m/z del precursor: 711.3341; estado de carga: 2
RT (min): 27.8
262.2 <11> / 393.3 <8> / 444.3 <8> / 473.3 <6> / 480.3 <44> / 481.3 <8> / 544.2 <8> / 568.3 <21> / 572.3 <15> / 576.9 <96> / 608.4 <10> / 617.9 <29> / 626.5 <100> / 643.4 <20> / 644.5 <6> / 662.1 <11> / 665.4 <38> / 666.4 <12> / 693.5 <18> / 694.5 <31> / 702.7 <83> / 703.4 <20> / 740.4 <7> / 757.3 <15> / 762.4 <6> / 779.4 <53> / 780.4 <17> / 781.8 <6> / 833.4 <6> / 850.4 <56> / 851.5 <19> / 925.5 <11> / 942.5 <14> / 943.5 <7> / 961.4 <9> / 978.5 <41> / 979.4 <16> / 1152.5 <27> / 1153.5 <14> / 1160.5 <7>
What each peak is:
* 626.5 = y11²⁺
* 576.9 = y10²⁺
* 702.7 = precursor-H2O²⁺
* 850.4 = y8
* 779.4 = y7
* 480.3 = y4
* 978.5 = y9
* 665.4 = y6
* 1152.5 = y10
* 643.4 = b6
* 851.5 = y8 isotope
* 780.4 = y7 isotope
* 979.4 = y9 isotope
* 757.3 = b7
* 572.3 = b5
* 1153.5 = y10 isotope
* 942.5 = b9
* 666.4 = y6 isotope
* 662.1 = y12²⁺
* 925.5 = b9-NH3
* 262.2 = y2
* 608.4 = y5
* 961.4 = y9-NH3
* 393.3 = y3
* 444.3 = b4
* 481.3 = y4 isotope
* 544.2 = a5
* 943.5 = b9 isotope
* 1160.5 = b11
* 740.4 = b7-NH3
* 644.5 = b6 isotope
* 762.4 = y7-NH3
* 833.4 = y8-NH3
Match: VAVC(pam)QANGQSMSR 90%
Modifications: propionamide on C4 | Calculated mass: 1420.6551 Da | Precursor mass error: -1.0 ppm | Intensity explained: 86% | Cleavages seen: 11 of 12 | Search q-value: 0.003 | Species: Magallana gigas

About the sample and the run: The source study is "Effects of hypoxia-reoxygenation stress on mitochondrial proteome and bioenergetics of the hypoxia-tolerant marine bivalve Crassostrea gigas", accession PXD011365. Material from Magallana gigas was analysed. Protein digestion was performed with trypsin. Peptide fragmentation: CID. Fragment m/z values are accurate only to about 0.5.